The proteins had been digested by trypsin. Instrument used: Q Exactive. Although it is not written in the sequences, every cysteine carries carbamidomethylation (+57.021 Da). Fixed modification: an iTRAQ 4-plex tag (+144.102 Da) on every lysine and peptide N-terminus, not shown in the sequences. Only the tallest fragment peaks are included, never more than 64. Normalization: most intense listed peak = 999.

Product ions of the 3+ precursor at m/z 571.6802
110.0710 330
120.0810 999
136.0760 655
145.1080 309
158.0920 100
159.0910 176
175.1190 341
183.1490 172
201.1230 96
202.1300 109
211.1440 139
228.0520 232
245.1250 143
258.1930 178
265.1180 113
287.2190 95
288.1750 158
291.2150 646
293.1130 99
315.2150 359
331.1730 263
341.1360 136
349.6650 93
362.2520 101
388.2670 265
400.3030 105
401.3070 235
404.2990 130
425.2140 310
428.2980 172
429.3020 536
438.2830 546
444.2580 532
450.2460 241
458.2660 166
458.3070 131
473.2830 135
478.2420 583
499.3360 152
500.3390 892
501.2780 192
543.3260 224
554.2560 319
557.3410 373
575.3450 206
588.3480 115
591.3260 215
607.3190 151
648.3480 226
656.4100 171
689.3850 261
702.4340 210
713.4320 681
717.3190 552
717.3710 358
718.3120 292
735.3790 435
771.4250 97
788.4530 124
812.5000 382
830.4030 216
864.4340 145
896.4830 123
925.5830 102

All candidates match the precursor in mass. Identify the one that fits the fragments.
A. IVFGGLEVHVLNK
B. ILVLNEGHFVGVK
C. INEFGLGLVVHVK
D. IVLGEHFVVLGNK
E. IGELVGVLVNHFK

Choice E (IGELVGVLVNHFK).

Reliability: 99%
Fragment assignments:
* 110.0710 = imm(H)
* 120.0810 = imm(F)
* 145.1080 = intact tag
* 258.1930 = b1
* 287.2190 = a2
* 288.1750 = y3(2+)
* 291.2150 = y1
* 315.2150 = b2
* 438.2830 = y2
* 444.2580 = b3
* 557.3410 = b4
* 575.3450 = y3
* 656.4100 = b5
* 689.3850 = y4
* 713.4320 = b6
* 771.4250 = y5-NH3
* 788.4530 = y5
* 812.5000 = b7
* 925.5830 = b8